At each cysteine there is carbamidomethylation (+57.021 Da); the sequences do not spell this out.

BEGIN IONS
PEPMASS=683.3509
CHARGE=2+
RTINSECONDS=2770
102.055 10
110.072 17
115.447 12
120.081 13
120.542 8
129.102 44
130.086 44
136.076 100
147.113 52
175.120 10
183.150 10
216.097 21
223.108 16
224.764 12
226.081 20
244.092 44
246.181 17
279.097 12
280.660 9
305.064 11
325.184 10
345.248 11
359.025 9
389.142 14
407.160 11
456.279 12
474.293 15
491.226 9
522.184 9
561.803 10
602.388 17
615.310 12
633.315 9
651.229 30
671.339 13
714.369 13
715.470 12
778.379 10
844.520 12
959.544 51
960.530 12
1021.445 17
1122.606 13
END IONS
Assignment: (+27.99)-GASYDEIKEVVK
Match probability: 0.90
Mods: formylation on the N-terminus
Theoretical neutral mass: 1364.6824 Da
Organism: Sordaria macrospora
Neutral mass: 1364.687 Da
Residues the ladder does not order: G1-S3
Fragment assignments: 102.055 [Imm-E], 129.102 [y1-H2O], 130.086 [y1-NH3], 136.076 [Imm-Y], 147.113 [y1], 216.097 [a3], 226.081 [b3-H2O], 244.092 [b3], 246.181 [y2], 279.097 [int. YD], 345.248 [y3], 389.142 [b4-H2O], 407.160 [b4], 456.279 [y4-H2O], 474.293 [y4], 522.184 [b5], 561.803 [y9++], 602.388 [y5], 651.229 [b6], 715.470 [y6], 844.520 [y7], 959.544 [y8], 1021.445 [b9], 1122.606 [y9]

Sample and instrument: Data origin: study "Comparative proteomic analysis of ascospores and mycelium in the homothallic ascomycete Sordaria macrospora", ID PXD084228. The sample under study is from Sordaria macrospora. Sample details: genotype: wild type; medium: SWG medium. The proteins had been digested by trypsin. Spectra from Q Exactive HF, fragmentation method HCD.